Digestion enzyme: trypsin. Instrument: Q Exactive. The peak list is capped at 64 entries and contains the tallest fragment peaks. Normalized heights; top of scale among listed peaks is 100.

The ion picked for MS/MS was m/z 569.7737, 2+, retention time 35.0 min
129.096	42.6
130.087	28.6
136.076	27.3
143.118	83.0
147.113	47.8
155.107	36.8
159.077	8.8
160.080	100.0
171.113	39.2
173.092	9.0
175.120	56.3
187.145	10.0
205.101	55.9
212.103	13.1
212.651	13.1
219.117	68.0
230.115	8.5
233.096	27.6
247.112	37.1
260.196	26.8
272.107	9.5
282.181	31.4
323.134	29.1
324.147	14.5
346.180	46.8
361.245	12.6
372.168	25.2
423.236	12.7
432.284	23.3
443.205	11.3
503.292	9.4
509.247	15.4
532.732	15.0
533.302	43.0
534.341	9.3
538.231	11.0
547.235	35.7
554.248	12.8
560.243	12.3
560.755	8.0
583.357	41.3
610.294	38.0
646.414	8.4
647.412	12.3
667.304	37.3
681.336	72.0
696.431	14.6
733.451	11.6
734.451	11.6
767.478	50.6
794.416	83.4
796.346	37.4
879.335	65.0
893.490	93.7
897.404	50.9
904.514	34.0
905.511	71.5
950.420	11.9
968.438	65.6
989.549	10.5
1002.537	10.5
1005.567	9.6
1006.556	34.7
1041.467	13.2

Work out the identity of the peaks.
y1 = 175.120, y3 = 423.236, y5 = 667.304, y6 = 796.346, y7 = 897.404, y8 = 968.438, b2 = 171.113, y8-H2O = 950.420, a2 = 143.118

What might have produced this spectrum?
GIATEEDTFR (almost certain, 99%)

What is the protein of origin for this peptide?
Hbd, 3-hydroxybutyryl-CoA dehydrogenase (hbd, Q57AT5), residues 156 to 165.

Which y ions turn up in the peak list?
y1, y3, y5, y6, y7 and y8.

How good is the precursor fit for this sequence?
Calculated m/z: 569.7724; error: +2.3 ppm.

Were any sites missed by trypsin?
None.